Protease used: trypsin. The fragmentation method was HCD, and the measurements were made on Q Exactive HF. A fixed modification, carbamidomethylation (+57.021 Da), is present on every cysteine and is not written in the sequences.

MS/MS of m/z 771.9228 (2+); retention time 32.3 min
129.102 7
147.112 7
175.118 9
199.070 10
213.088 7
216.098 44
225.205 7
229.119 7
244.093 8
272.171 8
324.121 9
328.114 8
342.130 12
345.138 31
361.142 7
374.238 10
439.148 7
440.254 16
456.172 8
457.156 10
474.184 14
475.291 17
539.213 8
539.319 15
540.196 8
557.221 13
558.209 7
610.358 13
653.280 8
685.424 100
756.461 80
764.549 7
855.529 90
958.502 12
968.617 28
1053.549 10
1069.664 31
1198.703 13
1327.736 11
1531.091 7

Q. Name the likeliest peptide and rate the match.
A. TNEETIVAPLTGAVK
Probability: 0.99

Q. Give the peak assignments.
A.
129.10  y1-H2O
147.11  y1
199.07  b2-NH3
216.10  b2
244.09  int NE
328.11  b3-NH3
345.14  b3
374.24  y4
456.17  b4-H2O
457.16  b4-NH3
474.18  b4
475.29  y5
539.32  int PLTGAV
557.22  b5-H2O
558.21  b5-NH3
685.42  y7
756.46  y8
855.53  y9
968.62  y10
1069.66  y11
1198.70  y12
1327.74  y13

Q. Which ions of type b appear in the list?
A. b2, b3 and b4.

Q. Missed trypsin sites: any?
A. None were missed.